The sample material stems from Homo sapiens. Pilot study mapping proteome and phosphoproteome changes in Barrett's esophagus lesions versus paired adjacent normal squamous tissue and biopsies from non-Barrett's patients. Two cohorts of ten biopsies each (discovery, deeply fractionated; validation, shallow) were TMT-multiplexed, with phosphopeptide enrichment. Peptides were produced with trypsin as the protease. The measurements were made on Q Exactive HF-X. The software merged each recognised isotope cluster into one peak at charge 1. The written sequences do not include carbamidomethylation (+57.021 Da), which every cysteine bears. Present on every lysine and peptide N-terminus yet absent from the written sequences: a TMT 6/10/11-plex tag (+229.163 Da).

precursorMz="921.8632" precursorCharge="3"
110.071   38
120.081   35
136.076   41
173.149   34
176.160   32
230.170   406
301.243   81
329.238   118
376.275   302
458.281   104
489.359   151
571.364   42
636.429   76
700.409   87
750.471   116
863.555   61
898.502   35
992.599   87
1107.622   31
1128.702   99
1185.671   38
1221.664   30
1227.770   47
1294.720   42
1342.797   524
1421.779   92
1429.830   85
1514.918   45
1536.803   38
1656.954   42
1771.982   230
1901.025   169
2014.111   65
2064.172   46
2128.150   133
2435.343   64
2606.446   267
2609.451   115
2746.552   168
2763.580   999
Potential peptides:
#1 VELEAKVDSLNDEINFLK	almost certain, 99%
PTMs: only the fixed ones
Elemental formula: C116[13C]12H210N25[15N]3O38
Calculated monoisotopic mass: 2762.5674 Da
Precursor error: +0.1 ppm
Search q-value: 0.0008
Protein: Keratin, type II cytoskeletal 4 (KRT4, P19013)
Location: 256-273
Measured neutral mass: 2762.568 Da
Marked peaks:
m/z 120.081: immonium F
m/z 230.170: whole tag
m/z 301.243: a1
m/z 329.238: b1
m/z 376.275: y1
m/z 458.281: b2
m/z 489.359: y2
m/z 571.364: b3
m/z 636.429: y3
m/z 700.409: b4
m/z 750.471: y4
m/z 863.555: y5
m/z 992.599: y6
m/z 1107.622: y7
m/z 1128.702: b6
m/z 1221.664: y8
m/z 1227.770: b7
m/z 1342.797: b8
m/z 1421.779: y10
m/z 1429.830: b9
m/z 1536.803: y11
m/z 1656.954: b11
m/z 1771.982: b12
m/z 1901.025: b13
m/z 2014.111: b14
m/z 2064.172: y14
m/z 2128.150: b15
m/z 2435.343: y17
m/z 2763.580: precursor